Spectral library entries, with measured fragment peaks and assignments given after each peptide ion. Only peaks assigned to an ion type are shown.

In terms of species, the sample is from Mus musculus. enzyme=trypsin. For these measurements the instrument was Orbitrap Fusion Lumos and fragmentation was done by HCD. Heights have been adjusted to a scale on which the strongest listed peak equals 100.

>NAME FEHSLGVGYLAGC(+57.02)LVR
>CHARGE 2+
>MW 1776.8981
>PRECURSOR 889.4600
MZ	Relative intensity %	Ion
1364.737	48	y13
1277.704	39	y12
1164.620	100	y11
1107.600	24	y10
1008.529	92	y9
951.511	18	y8
880.943	13	precursor-NH3^2+
880.452	23	precursor-H2O^2+
788.446	20	y7
770.385	22	b7
751.401	51	y14^2+
742.392	37	y14-H2O^2+
675.358	18	y6
671.319	21	b6
614.294	21	b5
604.322	14	y5
596.282	22	b5-H2O
501.208	25	b4
483.198	21	b4-H2O
414.176	45	b3
396.165	9	b3-H2O
225.097	16	internal-HS
175.118	24	y1
136.075	22	Y immonium
Est. probability: 0.99

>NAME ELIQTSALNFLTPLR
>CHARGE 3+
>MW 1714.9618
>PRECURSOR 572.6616
MZ	Relative intensity %	Ion
860.499	32	y7
746.456	29	y6
743.392	14	b7
725.377	15	b7-H2O
599.389	62	y5
486.303	100	y4
385.255	44	y3
368.227	9	y3-NH3
288.202	12	y2
243.133	16	b2
242.150	9	internal-IQ
228.134	8	internal-LN
225.122	7	b2-H2O
215.138	22	a2
211.143	25	internal-PL
183.150	7	internal-PL-CO
175.119	26	y1
120.080	59	F immonium
Est. probability: 0.99

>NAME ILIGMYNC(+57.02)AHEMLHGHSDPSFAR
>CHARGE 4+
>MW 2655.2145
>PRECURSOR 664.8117
MZ	Relative intensity %	Ion
1158.982	17	y20^2+
1064.959	26	y18^2+
983.926	33	y17^2+ isotope
983.424	25	y17^2+
973.450	20	y9
926.408	21	y16^2+
846.391	25	y15^2+
810.870	13	y14^2+
810.691	45	y21^3+
779.364	16	y7
772.996	62	y20^3+
753.994	10	y19^3+
710.310	33	y18^3+
677.827	13	y12^2+
655.953	15	y17^3+
577.310	100	y5
555.754	10	y10^2+
227.175	68	b2
199.180	89	a2
175.119	11	y1
136.075	18	Y immonium
120.080	12	F immonium
Est. probability: 0.99

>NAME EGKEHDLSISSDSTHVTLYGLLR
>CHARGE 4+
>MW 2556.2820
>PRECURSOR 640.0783
MZ	Relative intensity %	Ion
1071.635	15	y9
934.573	32	y8
896.415	11	b8
878.402	20	b8-H2O
875.464	41	y16^2+ isotope
874.965	35	y16^2+
835.505	84	y7
831.447	18	y15^2+
791.368	9	b7-H2O
774.906	100	y14^2+
765.901	13	y14-H2O^2+
734.453	22	y6
731.389	30	y13^2+
696.298	10	b6
687.872	11	y12^2+
678.286	24	b6-H2O
636.075	12	precursor-NH3^4+ isotope
635.826	8	precursor-NH3^4+
635.580	9	precursor-H2O^4+
621.371	30	y5
536.320	9	y9^2+
458.308	23	y4
439.706	13	b8-H2O^2+
396.187	14	b7-H2O^2+
339.645	36	b6-H2O^2+
215.138	8	internal-TL
201.122	13	internal-LS
187.143	17	internal-TL-CO
175.118	17	y1
173.127	16	internal-LS-CO
136.075	17	Y immonium
Est. probability: 0.99

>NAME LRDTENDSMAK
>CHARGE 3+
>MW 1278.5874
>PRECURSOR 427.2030
MZ	Relative intensity %	Ion
844.377	8	b7
827.358	8	b7-NH3
777.311	8	y7-NH3
729.354	23	b6
665.293	55	y6
648.268	33	y6-NH3
615.311	87	b5
597.300	8	b5-H2O
587.315	37	a5
551.250	59	y5
533.239	10	y5-H2O
502.228	11	internal-RDTE
486.267	100	b4
468.257	42	b4-H2O
458.272	49	a4
448.147	11	internal-NDSM
436.223	83	y4
385.219	41	b3
349.190	48	y3
334.107	9	internal-DSM
317.108	9	internal-NDS
316.095	11	internal-DSM-H2O
299.153	7	b5-H2O^2+
299.098	15	internal-NDS-H2O
270.192	22	b2
253.165	47	b2-NH3
234.631	11	b4-H2O^2+
230.077	17	internal-ND
219.079	15	internal-SM
218.149	98	y2
200.139	18	y2-H2O
191.084	12	internal-SM-CO
147.112	63	y1
130.086	36	y1-NH3
129.102	78	y1-H2O
Est. probability: 0.99